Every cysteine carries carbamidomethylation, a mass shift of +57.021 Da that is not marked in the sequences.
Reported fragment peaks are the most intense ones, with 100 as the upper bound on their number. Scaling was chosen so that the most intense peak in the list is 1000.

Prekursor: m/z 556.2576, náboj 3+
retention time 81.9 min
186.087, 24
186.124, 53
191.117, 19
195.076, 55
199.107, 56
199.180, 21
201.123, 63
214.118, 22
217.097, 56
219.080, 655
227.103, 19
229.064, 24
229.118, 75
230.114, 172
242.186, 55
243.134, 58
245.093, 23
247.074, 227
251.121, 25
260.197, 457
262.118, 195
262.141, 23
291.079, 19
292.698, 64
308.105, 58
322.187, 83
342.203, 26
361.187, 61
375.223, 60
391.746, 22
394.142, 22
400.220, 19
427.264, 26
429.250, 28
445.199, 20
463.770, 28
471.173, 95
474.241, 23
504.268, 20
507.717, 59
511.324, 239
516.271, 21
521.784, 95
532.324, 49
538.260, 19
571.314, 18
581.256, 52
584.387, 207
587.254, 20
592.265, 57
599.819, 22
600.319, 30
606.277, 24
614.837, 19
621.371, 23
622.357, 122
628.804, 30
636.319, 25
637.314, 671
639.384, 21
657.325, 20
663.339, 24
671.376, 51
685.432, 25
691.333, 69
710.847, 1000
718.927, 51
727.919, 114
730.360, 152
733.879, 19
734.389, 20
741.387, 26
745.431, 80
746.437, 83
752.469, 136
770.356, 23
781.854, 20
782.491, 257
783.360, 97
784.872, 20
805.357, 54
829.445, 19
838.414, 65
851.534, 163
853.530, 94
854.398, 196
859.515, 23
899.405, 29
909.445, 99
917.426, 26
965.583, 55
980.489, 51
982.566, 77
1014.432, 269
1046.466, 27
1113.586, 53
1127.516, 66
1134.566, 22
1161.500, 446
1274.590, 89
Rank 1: DMFCAGRVPEEDLK 0.99
Mods: only the fixed ones; Monoisotopic mass: 1665.7491 Da; Precursor mass error: +1.1 ppm; Matched intensity: 40%; From protein: T-complex protein 1 subunit eta (CCT7, Q99832); Location: 307-320; Residues the ladder does not order: D1-M2, G6-V8, P9-E10, L13-K14
Peak annotations: {"260.20": "y2", "375.22": "y3", "504.27": "y4", "730.36": "y6", "521.78": "y9^2", "1113.59": "y10", "637.31": "y11^2", "710.85": "y12^2", "247.07": "b2", "394.14": "b3", "242.19": "y2-H2O", "628.80": "y11-NH3^2", "229.06": "b2-H2O", "219.08": "a2", "445.20": "int CAGR", "471.17": "int PEED"}

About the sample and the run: organism=Homo sapiens. Sample conditions: run type: fraction series; material: cell lysate tryptic digest; method: 2D SCX-RP UHPLC-MS/MS, long gradients; fraction: SCX 50 mM salt step. Protease for the digest: trypsin. Fragmentation | HCD.